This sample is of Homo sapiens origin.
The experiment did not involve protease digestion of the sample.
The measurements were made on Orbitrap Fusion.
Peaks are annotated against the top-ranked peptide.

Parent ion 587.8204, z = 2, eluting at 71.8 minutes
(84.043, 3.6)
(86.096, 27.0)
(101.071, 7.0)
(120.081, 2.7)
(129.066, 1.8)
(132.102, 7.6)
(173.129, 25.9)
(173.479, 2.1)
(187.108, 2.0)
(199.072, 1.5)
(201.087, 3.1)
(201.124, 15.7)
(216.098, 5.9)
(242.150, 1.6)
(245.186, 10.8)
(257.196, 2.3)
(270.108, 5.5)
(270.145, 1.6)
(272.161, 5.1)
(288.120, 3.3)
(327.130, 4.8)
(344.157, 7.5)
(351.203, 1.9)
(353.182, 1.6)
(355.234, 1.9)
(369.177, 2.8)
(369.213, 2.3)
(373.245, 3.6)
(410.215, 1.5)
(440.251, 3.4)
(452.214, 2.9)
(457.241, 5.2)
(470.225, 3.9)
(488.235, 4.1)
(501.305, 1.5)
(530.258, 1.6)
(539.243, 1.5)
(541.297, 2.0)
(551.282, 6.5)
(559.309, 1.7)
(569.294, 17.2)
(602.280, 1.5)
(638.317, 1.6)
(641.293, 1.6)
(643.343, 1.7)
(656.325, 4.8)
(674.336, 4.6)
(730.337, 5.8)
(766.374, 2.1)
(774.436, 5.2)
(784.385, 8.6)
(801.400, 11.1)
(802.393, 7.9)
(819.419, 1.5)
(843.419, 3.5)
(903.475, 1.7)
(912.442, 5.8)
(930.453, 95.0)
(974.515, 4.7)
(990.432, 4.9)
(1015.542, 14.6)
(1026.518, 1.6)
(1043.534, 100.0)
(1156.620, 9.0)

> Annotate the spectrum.
132.102	y1 +L
245.186	y2 +I
373.245	y3 +Q
501.305	y4 +Q
774.436	y7 +SVS
903.475	y8 +E
974.515	y9 +A
201.124	b2 +TV
272.161	b3 +A
488.235	b5 +ES
674.336	b7 +VS
802.393	b8 +Q
930.453	b9 +Q
1043.534	b10 +I
355.234	y3-H2O
470.225	b5-H2O
569.294	b6-H2O
656.325	b7-H2O
784.385	b8-H2O
912.442	b9-H2O
1026.518	b10-NH3
173.129	a2
1015.542	a10
187.108	int SV
201.087	int AE
216.098	int SQ
242.150	int QI
270.108	int AES-H2O
288.120	int AES
344.157	int SQQ
457.241	int SQQI
84.043	imm E-H2O
86.096	imm L/I
101.071	imm Q

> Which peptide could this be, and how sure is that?
TVAESVSQQIL
Confidence in the match: very high, 99%

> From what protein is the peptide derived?
Active regulator of SIRT1 (RPS19BP1, Q86WX3), residues 85 to 95.

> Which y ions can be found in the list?
y1, y2, y3, y4, y7, y8 and y9.

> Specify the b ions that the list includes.
b2, b3, b5, b7, b8, b9 and b10.

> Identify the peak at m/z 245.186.
The annotation at m/z 245.186 is y2, which stands for the last 2 residues (IL), charge 1+.